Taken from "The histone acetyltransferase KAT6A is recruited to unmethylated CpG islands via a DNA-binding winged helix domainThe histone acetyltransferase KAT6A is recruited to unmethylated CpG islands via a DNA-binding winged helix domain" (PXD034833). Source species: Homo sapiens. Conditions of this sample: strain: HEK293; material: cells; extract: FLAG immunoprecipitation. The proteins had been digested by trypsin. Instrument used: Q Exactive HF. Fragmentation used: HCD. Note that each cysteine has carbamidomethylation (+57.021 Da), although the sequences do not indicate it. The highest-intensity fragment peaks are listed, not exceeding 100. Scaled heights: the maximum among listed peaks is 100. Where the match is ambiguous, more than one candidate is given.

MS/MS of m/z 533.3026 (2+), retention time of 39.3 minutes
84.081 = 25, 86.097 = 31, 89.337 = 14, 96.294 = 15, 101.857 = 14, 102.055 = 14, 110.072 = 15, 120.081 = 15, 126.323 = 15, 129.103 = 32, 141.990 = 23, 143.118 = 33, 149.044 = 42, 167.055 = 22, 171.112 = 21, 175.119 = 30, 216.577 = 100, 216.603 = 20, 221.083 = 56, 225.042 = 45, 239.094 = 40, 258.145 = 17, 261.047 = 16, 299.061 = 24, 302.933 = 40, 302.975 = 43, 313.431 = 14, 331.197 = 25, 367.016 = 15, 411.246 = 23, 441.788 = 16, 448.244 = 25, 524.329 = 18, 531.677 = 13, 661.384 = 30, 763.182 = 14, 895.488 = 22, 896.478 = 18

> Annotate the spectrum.
175.119 y1 +R, 411.246 y3 +VH, 524.329 y4 +L, 661.384 y5 +H, 331.197 y5^2, 895.488 y7 +SF, 448.244 y7^2, 171.112 b2 +AV, 258.145 b3 +S, 143.118 a2, 86.097 imm. L/I, 110.072 imm. H, 120.081 imm. F

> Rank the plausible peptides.
* AVSFHLVHR [99%]

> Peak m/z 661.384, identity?
m/z 661.384 is due to y5, that is, the last 5 residues (HLVHR), charge 1+.

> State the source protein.
Protein LTV1 homolog (LTV1, Q96GA3), residues 15 to 23.

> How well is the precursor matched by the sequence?
The computed m/z is 533.3013; the error is therefore +2.5 ppm.